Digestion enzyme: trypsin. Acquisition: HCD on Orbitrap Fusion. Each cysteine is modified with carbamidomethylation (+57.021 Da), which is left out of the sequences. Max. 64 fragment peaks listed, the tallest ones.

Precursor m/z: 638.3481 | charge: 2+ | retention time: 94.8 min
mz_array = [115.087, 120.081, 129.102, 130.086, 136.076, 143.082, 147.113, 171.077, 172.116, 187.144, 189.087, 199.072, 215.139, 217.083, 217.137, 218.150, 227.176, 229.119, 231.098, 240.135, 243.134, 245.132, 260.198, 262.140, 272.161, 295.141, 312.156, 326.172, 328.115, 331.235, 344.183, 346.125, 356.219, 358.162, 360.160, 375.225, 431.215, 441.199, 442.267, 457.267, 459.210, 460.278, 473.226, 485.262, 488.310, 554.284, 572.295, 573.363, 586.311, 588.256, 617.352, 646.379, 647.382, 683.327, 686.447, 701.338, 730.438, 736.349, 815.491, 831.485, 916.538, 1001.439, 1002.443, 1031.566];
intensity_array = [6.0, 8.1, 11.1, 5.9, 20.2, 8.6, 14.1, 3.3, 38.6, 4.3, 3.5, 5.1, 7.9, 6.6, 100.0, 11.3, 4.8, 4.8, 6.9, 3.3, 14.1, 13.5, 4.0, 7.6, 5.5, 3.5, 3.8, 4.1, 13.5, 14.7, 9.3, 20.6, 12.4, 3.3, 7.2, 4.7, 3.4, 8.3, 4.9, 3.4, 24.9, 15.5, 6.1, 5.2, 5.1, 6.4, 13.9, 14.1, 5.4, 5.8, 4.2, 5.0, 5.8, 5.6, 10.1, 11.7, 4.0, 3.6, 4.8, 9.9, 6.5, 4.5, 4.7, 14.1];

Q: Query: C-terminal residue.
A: K, that is, lysine.

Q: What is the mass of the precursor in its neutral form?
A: Subtract 1.00728 from the m/z and multiply the result by 2: 1274.682 Da.

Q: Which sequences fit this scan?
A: MLDTEIIEIAK
Estimated confidence: 99%

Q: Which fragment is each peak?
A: a2 = 217.137; int. LDTE = 459.210; int. DTE = 346.125; y4 = 460.278; y3 = 331.235; y5 = 573.363; y1 = 147.113; y9 = 1031.566; int. DTE-18 = 328.115; b2 = 245.132; int. EII = 356.219; y2 = 218.150; y1-18 = 129.102; y6 = 686.447; int. TEI = 344.183; b3 = 360.160; y8 = 916.538; y1-17 = 130.086; int. EIIE = 485.262; y4-18 = 442.267; y7 = 815.491; int. TEI-18 = 326.172; int. TEII = 457.267

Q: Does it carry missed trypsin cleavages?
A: No missed sites.

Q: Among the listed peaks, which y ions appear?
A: y1, y2, y3, y4, y5, y6, y7, y8 and y9.